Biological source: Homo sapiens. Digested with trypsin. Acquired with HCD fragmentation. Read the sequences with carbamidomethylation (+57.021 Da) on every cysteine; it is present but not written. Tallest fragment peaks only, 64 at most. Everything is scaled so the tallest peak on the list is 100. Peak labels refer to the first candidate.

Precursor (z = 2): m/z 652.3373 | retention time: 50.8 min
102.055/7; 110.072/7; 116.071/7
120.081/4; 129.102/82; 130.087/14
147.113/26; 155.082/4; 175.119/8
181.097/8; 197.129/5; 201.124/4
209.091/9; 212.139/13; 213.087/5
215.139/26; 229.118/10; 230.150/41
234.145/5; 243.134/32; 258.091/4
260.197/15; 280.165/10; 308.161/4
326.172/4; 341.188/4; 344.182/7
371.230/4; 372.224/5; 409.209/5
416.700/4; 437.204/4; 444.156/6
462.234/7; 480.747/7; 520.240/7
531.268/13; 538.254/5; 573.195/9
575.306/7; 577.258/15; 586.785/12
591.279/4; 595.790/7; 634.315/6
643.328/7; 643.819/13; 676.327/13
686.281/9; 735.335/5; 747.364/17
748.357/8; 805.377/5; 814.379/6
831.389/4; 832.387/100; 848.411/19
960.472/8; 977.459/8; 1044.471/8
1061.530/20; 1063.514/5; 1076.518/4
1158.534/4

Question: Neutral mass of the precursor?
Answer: M = (m/z − 1.00728) × 2 = 1302.660 Da.

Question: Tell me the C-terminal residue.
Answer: The residue is lysine (K).

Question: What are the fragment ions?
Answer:
immonium E 102.055
y_1-H2O 129.102
y_1-NH3 130.087
y_1 147.113
int. TK-H2O 212.139
a_2 215.139
int. TK 230.150
b_2 243.134
int. PC 258.091
y_2 260.197
b_3-H2O 326.172
b_3 344.182
y_3-H2O 371.230
y_7++ 416.700
int. PCGE 444.156
y_8++ 480.747
y_9++ 531.268
int. PCGEE 573.195
y_5 575.306
y_10-H2O++ 586.785
y_10++ 595.790
precursor-H2O++ 643.328
precursor-NH3++ 643.819
int. PCGEEL 686.281
y_6 735.335
y_7-H2O 814.379
y_7 832.387
b_9 1044.471
y_9 1061.530

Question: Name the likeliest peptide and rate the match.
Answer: IETKPCGEELK, probability 90%